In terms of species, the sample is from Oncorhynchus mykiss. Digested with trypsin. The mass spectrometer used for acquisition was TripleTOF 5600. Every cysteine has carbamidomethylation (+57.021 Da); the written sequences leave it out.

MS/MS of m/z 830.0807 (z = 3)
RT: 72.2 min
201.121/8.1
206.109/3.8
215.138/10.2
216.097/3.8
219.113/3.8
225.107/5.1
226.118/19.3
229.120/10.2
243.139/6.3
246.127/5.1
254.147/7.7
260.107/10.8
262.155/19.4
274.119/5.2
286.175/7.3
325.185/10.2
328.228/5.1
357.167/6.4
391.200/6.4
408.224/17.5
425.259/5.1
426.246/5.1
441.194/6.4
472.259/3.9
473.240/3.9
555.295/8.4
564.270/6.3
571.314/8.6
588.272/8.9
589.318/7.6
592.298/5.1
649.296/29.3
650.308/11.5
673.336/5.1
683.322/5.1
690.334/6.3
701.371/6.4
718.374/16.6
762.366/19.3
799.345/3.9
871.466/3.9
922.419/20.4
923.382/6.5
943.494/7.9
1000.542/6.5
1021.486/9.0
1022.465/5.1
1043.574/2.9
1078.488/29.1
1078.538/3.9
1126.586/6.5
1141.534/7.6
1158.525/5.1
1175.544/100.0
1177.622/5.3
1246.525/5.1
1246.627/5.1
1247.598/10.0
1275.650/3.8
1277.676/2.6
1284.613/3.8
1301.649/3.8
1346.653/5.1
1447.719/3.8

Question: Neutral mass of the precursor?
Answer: 2487.220 Da = 3 × (m/z − 1.00728).

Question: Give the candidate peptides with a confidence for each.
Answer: TLLDQFPQVTVAPGVCIGNTDSR, probability 90%

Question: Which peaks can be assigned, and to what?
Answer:
215.138: b2
229.120: int. LD
260.107: int. VC
262.155: y2
328.228: b3
472.259: int. FPQV
571.314: b5
588.272: y11++
649.296: y6
673.336: y13++
718.374: b6
762.366: y7
922.419: y8
943.494: b8
1021.486: y9
1078.488: y10
1126.586: b10-NH3
1158.525: y11-NH3
1175.544: y11

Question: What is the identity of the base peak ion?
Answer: You are looking at y11 at m/z 1175.544, which corresponds to the last 11 residues (PGVCIGNTDSR), charge 1+.

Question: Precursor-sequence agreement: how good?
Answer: Theoretical m/z = 830.0882, thus error = -9.0 ppm.

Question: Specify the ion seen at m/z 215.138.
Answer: The m/z 215.138 peak is b2, meaning the first 2 residues (TL), charge 1+.

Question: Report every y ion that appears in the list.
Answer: y2, y6, y7, y8, y9, y10, y11 and y13.